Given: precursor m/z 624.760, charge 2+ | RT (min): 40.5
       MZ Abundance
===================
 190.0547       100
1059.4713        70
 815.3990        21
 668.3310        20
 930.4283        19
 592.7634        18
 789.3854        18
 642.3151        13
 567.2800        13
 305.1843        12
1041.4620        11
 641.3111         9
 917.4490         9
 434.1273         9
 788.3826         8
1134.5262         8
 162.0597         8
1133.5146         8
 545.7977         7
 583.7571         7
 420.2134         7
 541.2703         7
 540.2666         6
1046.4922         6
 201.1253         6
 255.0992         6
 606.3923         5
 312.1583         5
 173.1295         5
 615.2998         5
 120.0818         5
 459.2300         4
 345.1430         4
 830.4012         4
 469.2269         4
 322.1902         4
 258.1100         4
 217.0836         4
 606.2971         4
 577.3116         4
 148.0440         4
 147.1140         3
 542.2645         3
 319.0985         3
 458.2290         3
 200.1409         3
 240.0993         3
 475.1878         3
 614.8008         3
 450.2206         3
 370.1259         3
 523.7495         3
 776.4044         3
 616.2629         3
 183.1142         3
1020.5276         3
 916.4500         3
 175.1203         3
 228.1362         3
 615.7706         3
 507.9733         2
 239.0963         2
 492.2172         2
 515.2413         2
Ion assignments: y1 +K at 147.1140, y3 +GT at 305.1843, y4 +D at 420.2134, y5 +F at 567.2800, y6 +T at 668.3310, y7 +F at 815.3990, y8 +D at 930.4283, y9 +E at 1059.4713, b1 +(+42.01)-M(+15.99) at 190.0547, b2 +E at 319.0985, b3 +D at 434.1273, y9-H2O at 1041.4620, b2-CH4SO at 255.0992, b3-CH4SO at 370.1259, a1 at 162.0597, precursor-CH4SO^2+ at 592.7634, immonium F at 120.0818
Best hit: (+42.01)-M(+15.99)EDFTFDGTK
Estimated confidence: 99%
Runners-up: none close
Molecular formula: C54H77N11O21S | Calculated mass: 1247.5016 Da | Matched intensity: 59% | Backbone bonds with an ion: 8 of 9 | Species: Homo sapiens | Precursor neutral mass: 1247.505 Da

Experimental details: Source species: Homo sapiens. Fragmentation technique: HCD.